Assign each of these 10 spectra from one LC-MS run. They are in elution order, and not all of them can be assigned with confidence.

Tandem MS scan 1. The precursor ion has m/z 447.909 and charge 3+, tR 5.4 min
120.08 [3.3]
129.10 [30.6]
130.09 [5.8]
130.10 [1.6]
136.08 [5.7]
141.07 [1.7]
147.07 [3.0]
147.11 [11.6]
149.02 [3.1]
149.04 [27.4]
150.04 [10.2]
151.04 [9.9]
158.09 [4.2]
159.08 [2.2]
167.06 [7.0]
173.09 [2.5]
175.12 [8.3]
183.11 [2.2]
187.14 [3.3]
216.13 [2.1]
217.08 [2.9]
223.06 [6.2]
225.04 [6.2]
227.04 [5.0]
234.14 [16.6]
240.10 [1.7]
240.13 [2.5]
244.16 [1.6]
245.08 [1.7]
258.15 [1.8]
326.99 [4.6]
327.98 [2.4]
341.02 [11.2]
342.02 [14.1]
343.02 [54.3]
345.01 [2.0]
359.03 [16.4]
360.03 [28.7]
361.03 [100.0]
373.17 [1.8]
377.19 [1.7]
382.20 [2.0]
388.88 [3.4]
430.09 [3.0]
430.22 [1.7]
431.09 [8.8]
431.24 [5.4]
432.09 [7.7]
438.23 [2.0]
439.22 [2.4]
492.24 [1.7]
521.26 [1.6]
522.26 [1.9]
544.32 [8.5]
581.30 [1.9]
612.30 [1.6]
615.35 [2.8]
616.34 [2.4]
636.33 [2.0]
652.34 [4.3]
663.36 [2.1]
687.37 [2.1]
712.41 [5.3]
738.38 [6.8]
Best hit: KEEKDPALQQR (90%)
Fragment annotation: y(1) 175.12; y(3) 431.24; y(4) 544.32; y(5) 615.35; y(6) 712.41; b(2) 258.15; y(1)-NH3 158.09; b(2)-H2O 240.13; b(5)-H2O 612.30

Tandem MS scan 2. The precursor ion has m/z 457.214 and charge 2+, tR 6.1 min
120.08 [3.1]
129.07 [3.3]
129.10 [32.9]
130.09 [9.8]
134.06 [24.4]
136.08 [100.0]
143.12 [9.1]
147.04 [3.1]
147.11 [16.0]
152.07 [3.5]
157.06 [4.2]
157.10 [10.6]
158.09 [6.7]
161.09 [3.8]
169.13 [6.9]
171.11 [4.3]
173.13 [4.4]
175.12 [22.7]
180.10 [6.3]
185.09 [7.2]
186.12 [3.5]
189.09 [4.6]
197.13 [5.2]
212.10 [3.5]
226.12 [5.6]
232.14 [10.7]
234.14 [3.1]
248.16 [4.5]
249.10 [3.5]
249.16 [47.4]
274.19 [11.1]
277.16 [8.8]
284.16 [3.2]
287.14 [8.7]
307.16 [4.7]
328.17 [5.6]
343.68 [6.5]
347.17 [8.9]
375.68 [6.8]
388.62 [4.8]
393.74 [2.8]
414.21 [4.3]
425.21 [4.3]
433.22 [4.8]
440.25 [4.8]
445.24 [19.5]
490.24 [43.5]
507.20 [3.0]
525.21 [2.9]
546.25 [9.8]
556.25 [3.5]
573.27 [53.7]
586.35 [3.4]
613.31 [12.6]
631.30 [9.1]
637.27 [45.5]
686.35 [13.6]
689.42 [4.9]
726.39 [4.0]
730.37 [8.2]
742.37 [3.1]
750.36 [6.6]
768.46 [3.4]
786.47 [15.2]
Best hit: YLM[+15.9949]GNGSR (99%)
Fragment annotation: y(1) 175.12; y(4) 433.22; y(5) 490.24; y(6) 637.27; y(7) 750.36; y(7)++ 375.68; b(2) 277.16; y(1)-NH3 158.09; y(6)-CH4SO 573.27; y(7)-CH4SO 686.35; y(7)-CH4SO++ 343.68; a(2) 249.16; immonium Y 136.08

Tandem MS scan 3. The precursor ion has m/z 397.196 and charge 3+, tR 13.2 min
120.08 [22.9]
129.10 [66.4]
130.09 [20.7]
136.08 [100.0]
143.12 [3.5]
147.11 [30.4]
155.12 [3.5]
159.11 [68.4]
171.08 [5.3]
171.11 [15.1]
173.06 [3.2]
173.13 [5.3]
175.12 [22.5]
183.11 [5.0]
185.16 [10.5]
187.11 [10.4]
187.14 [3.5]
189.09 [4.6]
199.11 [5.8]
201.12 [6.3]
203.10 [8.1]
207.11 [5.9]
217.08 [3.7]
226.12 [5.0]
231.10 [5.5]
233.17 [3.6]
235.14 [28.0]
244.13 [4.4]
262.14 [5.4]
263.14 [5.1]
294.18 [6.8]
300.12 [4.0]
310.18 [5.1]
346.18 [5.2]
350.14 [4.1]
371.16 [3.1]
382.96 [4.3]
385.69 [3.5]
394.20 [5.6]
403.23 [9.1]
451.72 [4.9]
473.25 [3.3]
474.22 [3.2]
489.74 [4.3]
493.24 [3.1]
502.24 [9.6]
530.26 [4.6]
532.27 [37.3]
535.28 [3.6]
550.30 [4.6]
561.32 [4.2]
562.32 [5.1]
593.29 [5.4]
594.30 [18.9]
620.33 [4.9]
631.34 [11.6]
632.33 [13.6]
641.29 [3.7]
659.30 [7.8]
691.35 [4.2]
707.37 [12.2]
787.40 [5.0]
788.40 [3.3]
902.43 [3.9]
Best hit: SVTDKEGYYK (99%)
Fragment annotation: y(1) 147.11; y(2) 310.18; y(4) 530.26; y(5) 659.30; y(6) 787.40; y(6)++ 394.20; y(7) 902.43; y(7)++ 451.72; y(8)++ 502.24; b(2) 187.11; y(1)-H2O 129.10; y(1)-NH3 130.09; y(5)-H2O 641.29; y(6)-NH3++ 385.69; y(8)-H2O++ 493.24; a(2) 159.11; internal EGY 350.14; immonium Y 136.08

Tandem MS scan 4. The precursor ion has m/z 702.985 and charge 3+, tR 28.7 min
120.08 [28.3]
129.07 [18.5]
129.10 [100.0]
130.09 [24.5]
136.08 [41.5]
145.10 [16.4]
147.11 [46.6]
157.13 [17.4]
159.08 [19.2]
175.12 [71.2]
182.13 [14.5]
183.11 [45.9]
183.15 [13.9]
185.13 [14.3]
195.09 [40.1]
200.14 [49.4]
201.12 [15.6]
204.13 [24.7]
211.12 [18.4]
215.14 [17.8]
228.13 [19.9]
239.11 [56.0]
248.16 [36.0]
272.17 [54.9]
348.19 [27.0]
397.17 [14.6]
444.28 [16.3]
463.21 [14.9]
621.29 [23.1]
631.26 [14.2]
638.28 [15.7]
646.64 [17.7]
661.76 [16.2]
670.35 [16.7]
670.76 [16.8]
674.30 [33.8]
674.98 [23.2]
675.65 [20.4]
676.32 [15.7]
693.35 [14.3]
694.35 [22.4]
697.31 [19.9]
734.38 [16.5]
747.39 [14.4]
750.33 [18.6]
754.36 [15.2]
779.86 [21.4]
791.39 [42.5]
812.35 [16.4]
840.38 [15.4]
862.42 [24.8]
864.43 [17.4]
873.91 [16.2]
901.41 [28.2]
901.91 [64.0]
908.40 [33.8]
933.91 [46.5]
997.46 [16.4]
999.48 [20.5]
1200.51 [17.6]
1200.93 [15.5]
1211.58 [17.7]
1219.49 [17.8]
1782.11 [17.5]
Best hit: QVADAM[+15.9949]TVEM[+15.9949]HAGLASDGGSK (90%)
Fragment annotation: y(1) 147.11; y(4) 348.19; y(5) 463.21; y(7) 621.29; y(9) 791.39; y(10) 862.42; y(11) 999.48; y(13)++ 638.28; b(2) 228.13; y(1)-H2O 129.10; y(1)-NH3 130.09; b(4)-NH3 397.17; a(2) 200.14; precursor-NH3+++ 697.31

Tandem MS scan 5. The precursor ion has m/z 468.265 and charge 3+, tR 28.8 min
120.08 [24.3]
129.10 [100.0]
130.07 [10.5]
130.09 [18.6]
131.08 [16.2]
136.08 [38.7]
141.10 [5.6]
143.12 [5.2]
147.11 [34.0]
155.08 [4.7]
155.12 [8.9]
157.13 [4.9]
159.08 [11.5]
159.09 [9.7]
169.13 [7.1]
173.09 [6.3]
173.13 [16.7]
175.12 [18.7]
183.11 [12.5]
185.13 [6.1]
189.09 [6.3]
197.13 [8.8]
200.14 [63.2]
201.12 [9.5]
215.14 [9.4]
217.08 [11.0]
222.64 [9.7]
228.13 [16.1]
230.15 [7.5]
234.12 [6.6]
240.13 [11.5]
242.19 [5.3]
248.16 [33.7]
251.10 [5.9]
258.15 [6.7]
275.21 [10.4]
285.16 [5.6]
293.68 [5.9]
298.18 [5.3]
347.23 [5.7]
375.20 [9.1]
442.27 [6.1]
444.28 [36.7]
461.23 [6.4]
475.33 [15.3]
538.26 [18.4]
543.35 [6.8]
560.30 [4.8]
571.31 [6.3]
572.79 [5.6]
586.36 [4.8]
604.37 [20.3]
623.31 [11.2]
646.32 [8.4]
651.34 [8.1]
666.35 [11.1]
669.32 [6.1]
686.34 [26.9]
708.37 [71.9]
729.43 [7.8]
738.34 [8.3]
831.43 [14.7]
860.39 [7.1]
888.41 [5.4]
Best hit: KELAEDIESLKK (99%)
Fragment annotation: y(1) 147.11; y(2) 275.21; y(4) 475.33; y(5) 604.37; b(2) 258.15; b(4) 442.27; b(5) 571.31; b(6) 686.34; y(1)-H2O 129.10; y(1)-NH3 130.09; y(5)-H2O 586.36; y(5)-H2O++ 293.68; b(2)-H2O 240.13; b(6)-NH3 669.32; a(2) 230.15
Probable second peptide in the scan: ASEEEKWVPVTK (3+, m/z 468.25): b(2) 159.08; y(2) 248.16; y(3) 347.23; y(4) 444.28; y(5) 543.35; y(6) 729.43

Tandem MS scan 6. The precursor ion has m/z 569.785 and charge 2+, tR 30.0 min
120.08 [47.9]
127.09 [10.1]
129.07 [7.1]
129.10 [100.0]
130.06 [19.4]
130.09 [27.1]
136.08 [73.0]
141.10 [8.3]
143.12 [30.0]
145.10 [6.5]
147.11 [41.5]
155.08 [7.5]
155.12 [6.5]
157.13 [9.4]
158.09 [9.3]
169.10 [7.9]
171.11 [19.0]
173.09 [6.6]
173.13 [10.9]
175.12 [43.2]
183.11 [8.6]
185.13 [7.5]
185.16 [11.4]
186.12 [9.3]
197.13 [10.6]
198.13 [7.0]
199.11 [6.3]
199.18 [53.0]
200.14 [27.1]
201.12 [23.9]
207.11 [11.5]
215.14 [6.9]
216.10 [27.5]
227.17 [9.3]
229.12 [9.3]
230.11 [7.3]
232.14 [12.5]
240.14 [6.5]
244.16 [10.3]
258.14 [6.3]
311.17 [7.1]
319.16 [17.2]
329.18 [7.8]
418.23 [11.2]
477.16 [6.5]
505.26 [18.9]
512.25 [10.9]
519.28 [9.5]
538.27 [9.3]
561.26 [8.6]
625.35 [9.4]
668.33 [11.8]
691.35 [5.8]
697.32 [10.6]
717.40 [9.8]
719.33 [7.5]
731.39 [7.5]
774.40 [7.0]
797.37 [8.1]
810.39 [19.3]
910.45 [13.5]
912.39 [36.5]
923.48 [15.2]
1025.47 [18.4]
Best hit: ILDEYSVGDK (99%)
Fragment annotation: y(1) 147.11; y(3) 319.16; y(4) 418.23; y(5) 505.26; y(6) 668.33; y(7) 797.37; y(8) 912.39; y(9) 1025.47; b(2) 227.17; y(1)-H2O 129.10; y(1)-NH3 130.09; a(2) 199.18; immonium Y 136.08

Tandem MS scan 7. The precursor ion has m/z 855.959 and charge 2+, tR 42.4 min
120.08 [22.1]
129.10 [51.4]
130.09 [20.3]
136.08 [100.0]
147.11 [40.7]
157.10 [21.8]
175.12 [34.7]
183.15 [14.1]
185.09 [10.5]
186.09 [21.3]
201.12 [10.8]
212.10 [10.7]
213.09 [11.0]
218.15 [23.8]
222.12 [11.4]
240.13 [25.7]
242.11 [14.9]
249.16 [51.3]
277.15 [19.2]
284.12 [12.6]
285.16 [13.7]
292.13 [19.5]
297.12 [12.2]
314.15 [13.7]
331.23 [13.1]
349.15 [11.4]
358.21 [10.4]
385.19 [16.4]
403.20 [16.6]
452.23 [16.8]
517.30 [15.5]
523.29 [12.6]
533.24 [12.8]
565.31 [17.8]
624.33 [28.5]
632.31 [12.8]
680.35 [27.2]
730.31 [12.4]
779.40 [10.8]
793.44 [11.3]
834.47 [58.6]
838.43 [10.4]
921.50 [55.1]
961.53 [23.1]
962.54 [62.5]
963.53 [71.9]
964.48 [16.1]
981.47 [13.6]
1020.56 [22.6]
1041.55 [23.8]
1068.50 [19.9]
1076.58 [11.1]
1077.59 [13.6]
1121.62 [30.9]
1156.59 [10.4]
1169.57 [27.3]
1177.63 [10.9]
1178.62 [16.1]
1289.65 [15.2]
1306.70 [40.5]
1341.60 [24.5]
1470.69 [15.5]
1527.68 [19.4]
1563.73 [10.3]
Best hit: IYQGQTVSPITFQTK (99%)
Fragment annotation: y(1) 147.11; y(4) 523.29; y(5) 624.33; y(7) 834.47; y(8) 921.50; y(9) 1020.56; y(10) 1121.62; y(12) 1306.70; b(2) 277.15; y(1)-H2O 129.10; y(1)-NH3 130.09; y(3)-H2O 358.21; a(2) 249.16; internal QGQ 314.15; internal YQG 349.15; immonium F 120.08; immonium Y 136.08

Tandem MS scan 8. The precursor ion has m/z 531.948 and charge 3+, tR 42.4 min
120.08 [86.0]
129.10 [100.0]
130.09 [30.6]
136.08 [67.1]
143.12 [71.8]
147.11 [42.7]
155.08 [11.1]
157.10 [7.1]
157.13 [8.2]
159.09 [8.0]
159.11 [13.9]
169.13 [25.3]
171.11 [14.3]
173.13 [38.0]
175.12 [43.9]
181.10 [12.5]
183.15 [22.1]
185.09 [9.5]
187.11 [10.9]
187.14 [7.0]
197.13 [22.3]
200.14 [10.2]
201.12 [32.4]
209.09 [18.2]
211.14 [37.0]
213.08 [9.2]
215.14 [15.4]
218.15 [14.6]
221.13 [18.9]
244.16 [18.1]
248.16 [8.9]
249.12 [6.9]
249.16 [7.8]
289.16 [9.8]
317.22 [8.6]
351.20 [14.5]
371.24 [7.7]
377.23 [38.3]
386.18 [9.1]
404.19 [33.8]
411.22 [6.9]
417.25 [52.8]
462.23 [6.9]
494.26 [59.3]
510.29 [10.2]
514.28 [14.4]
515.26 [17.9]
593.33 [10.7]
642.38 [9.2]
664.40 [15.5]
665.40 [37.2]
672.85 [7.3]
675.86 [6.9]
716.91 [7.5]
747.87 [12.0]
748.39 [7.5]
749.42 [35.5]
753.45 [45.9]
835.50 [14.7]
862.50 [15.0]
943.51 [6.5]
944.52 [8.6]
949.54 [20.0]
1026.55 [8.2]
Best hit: VSGFLM[+15.9949]SDKLEVPR (90%)
Fragment annotation: y(1) 175.12; y(3) 371.24; y(8) 943.51; y(11)++ 675.86; y(13)++ 747.87; b(2) 187.11; y(9)-CH4SO 1026.55; a(2) 159.11; immonium F 120.08

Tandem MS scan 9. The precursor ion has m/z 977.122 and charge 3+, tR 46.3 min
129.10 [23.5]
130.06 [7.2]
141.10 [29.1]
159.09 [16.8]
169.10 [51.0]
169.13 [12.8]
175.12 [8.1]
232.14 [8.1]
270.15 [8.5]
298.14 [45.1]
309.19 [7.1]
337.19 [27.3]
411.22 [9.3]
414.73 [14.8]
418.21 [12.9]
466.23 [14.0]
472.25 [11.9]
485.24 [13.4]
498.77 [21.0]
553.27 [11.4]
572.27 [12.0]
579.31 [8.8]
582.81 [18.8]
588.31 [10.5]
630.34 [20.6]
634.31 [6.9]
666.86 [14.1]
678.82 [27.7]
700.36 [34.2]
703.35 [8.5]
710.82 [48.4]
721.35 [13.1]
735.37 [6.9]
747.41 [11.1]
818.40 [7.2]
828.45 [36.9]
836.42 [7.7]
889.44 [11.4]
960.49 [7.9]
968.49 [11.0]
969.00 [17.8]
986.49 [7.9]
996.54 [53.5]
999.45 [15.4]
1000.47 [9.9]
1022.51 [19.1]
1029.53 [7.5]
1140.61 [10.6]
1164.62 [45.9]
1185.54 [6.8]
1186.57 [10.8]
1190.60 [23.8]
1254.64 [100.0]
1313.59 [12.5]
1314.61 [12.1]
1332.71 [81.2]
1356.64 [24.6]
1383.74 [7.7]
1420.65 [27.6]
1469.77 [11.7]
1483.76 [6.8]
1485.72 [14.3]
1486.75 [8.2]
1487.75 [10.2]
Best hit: TNM[+15.9949]LVHDTAWQPVPPEEFESSPVM[+15.9949]R (60%)
Fragment annotation: y(1) 175.12; y(12) 1420.65; y(12)++ 710.82; b(9) 999.45; b(10) 1185.54; b(11) 1313.59; y(12)-CH4SO 1356.64; y(12)-CH4SO++ 678.82; immonium W 159.09

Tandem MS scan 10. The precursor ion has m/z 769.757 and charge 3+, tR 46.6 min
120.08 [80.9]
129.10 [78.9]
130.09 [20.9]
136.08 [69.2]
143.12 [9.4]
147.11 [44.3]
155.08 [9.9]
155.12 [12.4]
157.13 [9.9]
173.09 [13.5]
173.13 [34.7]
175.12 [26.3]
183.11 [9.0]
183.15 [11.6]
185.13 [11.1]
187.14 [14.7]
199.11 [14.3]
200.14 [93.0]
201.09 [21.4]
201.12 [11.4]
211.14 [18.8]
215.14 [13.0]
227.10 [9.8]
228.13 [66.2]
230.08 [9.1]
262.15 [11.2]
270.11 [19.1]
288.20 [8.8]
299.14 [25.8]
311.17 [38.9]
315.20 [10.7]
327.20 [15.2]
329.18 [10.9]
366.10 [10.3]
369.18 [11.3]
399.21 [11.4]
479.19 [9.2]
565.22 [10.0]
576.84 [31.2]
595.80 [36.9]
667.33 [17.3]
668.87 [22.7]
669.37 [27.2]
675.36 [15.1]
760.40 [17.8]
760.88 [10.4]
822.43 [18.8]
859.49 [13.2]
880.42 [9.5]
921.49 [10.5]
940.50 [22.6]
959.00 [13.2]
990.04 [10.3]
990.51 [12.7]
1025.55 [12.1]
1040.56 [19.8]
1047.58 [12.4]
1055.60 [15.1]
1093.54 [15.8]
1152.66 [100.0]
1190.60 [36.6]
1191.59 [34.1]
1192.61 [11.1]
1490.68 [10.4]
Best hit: NLTVGELNDAKPPVVTLNGVEK (90%)
Fragment annotation: y(1) 147.11; y(8) 859.49; y(10) 1055.60; y(11) 1152.66; y(11)++ 576.84; y(18)++ 940.50; y(19)++ 990.04; y(20)++ 1040.56; b(2) 228.13; b(3) 329.18; b(13)++ 675.36; y(1)-H2O 129.10; y(1)-NH3 130.09; b(3)-H2O 311.17; a(2) 200.14

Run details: The origin of the sample is Arabidopsis thaliana. The study examines how Rubisco large subunit (RbcL) in Arabidopsis is processed at its N-terminus by chloroplast aminopeptidases (MetAP1C, AMPP2) and the acetyltransferase GNAT7. It asks how disrupting this pathway affects Rubisco assembly, stimulation and stability. This dataset is a quantitative proteome analysis related to AMPP2. The protease here was trypsin. Note that the data were acquired on Orbitrap Exploris 480 with HCD fragmentation.